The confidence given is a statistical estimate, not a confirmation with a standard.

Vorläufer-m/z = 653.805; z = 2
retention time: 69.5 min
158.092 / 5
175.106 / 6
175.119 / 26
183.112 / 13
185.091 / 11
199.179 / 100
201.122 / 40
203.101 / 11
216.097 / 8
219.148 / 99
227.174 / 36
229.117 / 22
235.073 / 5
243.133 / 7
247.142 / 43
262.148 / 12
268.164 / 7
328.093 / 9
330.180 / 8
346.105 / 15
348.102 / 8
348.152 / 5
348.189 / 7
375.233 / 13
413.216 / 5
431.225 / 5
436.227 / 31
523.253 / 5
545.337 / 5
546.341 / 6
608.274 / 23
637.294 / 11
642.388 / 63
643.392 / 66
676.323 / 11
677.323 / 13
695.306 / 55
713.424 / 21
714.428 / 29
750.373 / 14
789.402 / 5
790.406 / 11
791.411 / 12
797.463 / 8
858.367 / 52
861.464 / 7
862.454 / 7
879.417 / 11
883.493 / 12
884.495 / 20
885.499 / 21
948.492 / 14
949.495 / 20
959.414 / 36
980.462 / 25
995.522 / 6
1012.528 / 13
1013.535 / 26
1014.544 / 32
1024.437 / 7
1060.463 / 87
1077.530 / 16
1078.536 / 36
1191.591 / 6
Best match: FVTTYSGDNFR 0.99
PTMs: none; Chemical formula: C59H83N15O19; Theoretical neutral mass: 1305.5990 Da; Share of listed intensity explained: 35%; Backbone bonds with an ion: 7 of 10; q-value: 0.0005; Observed mass: 1305.595 Da
Assigned peaks: 158.092 [y1-NH3] | 175.119 [y1] | 219.148 [a2] | 247.142 [b2] | 330.180 [b3-H2O] | 348.152 [y6 2+] | 348.189 [b3] | 431.225 [b4-H2O] | 436.227 [y3] | 608.274 [y5] | 695.306 [y6] | 858.367 [y7] | 959.414 [y8] | 1060.463 [y9]

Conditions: The peptides result from digestion with trypsin. Fragmentation: HCD; instrument: Q Exactive.